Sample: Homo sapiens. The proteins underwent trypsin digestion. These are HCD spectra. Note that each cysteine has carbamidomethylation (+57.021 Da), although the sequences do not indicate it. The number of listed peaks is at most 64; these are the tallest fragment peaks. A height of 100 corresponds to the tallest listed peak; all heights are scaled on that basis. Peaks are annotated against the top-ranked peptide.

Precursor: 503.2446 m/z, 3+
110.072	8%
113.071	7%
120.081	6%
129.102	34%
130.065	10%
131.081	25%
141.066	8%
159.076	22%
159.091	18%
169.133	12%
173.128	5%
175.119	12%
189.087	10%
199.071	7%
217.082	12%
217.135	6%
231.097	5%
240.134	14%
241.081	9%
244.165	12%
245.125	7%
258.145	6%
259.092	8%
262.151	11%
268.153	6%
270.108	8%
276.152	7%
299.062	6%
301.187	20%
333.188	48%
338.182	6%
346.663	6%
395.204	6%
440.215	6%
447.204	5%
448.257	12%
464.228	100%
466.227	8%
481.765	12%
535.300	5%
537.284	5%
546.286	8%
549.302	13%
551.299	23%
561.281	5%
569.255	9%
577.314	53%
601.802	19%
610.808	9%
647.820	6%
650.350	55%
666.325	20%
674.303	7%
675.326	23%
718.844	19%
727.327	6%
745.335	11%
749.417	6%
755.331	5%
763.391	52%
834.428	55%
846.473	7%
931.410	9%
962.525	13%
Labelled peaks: 175.12 y1 +R; 262.15 y2 +S; 333.19 y3 +A; 464.23 y4 +M; 577.31 y5 +L; 763.39 y6 +W; 834.43 y7 +A; 962.53 y8 +K; 481.77 y8²⁺; 546.29 y9²⁺ +E; 610.81 y10²⁺ +E; 675.33 y11²⁺ +E; 718.84 y12²⁺ +S; 159.08 b2 +AS; 674.30 b6; 745.34 b7 +A; 931.41 b8 +W; 245.13 y2-NH3; 447.20 y4-NH3; 537.28 y9-H2O²⁺; 601.80 y10-H2O²⁺; 666.33 y11-H2O²⁺; 141.07 b2-H2O; 270.11 b3-H2O; 727.33 b7-H2O; 131.08 a2; 189.09 int(SE-CO); 199.07 int(SE-H2O); 217.08 int(SE); 231.10 int(EE-CO); 240.13 int(EK-H2O); 241.08 int(EE-H2O); 258.15 int(EK); 259.09 int(EE); 159.09 W immonium
Sequence: ASEEEKAWLMASR
Certainty: 0.99
Calculated monoisotopic mass: 1506.7137 Da
Error: -1.1 ppm
Explained intensity: 68%